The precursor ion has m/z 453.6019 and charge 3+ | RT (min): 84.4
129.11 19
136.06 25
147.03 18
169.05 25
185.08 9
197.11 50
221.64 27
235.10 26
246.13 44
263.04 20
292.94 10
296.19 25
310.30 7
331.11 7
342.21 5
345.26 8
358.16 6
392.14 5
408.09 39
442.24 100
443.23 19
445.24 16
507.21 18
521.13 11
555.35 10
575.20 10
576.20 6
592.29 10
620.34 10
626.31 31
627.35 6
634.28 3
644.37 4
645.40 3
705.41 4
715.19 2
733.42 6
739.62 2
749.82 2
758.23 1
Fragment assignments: 129.11 y1-H2O, 136.06 imm Y, 147.03 y1, 221.64 y4^2, 235.10 a2, 246.13 y2, 263.04 b2, 345.26 y3, 358.16 b6-H2O^2, 392.14 b3, 442.24 y4, 443.23 y4 iso1, 507.21 b4, 555.35 y5, 592.29 a5, 620.34 b5, 626.31 y6, 627.35 y6 iso1, 733.42 b6, 739.62 y7
Potential peptides:
1) VYEDLLAIPVVK [99%]
Mods: none
Formula: C65H107N13O18
Monoisotopic mass: 1357.7857 Da
Mass error: -1.3 ppm
Backbone bonds with an ion: 10 of 11
Protein: Bifunctional glutamate/proline--tRNA ligase (eprs1.L, A0A8J1KP01)
Taxon: Xenopus laevis
Stretches of unproven order: V1-Y2

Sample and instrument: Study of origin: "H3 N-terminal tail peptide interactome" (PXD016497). Taxonomy: Xenopus laevis. Sample details: material: egg extract; extract: biotinylated H3.3 N-terminal tail peptide pull-down, streptavidin beads. For digestion, trypsin was used. Instrument = Orbitrap Fusion; fragmentation = HCD. Fragment tolerance: 0.5 m/z.